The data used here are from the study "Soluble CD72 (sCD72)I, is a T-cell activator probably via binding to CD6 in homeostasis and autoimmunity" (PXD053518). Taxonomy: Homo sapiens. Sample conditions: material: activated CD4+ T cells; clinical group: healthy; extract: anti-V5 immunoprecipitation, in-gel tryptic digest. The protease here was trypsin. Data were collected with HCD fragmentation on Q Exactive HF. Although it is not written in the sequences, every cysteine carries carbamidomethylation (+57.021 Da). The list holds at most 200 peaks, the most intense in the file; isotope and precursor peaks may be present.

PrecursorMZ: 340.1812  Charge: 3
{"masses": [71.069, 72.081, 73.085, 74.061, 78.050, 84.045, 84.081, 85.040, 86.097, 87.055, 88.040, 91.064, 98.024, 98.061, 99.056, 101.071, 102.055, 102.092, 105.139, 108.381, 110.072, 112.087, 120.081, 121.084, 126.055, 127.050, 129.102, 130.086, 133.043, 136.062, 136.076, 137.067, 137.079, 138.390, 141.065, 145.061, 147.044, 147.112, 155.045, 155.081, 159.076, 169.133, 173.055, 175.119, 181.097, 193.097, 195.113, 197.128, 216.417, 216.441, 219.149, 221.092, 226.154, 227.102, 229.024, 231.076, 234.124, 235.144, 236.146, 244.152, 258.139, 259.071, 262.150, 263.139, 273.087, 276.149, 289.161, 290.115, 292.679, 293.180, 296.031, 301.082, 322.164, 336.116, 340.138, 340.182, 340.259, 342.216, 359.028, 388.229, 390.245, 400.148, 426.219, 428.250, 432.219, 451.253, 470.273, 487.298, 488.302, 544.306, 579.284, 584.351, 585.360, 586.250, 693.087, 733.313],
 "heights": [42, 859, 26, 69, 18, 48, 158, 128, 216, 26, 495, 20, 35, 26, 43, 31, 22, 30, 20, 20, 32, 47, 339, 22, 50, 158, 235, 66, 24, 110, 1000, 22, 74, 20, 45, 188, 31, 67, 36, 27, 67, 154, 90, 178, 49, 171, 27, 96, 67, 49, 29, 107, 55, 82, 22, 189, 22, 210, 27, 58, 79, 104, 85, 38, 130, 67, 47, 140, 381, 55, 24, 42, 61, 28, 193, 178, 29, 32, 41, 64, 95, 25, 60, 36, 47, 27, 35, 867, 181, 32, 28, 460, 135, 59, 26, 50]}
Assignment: DGYVPPKSR [99%]
Explained intensity: 61% | Backbone bonds with an ion: 7 of 8 | From protein: Coronin-1A (CORO1A, P31146) | Species: Homo sapiens | Precursor neutral mass: 1017.522 Da
Annotation:
ion	m/z
imm(Y)	136.076
y4	487.298
imm(V)	72.081
a1	88.040
y5	584.351
y5^2+	292.679
y4-H2O^2+	235.144
a2	145.061
y4 isotope	488.302
p^3+	340.182
y1	175.119
int(GY-CO)	193.097
imm(K-NH3)	84.081
int(VP-CO)	169.133
int(GY)	221.092
int(VP)	197.128
y3	390.245
b2	173.055
y2	262.150
imm(Y) isotope	137.079
y4^2+	244.152
y5^2+ isotope	293.180
int(PK)	226.154
imm(R-NH3)	112.087
int(YV)	263.139
b2-H2O	155.045
y4-NH3	470.273
y6^2+	342.216
b3	336.116
int(PP)	195.113
imm(V) isotope	73.085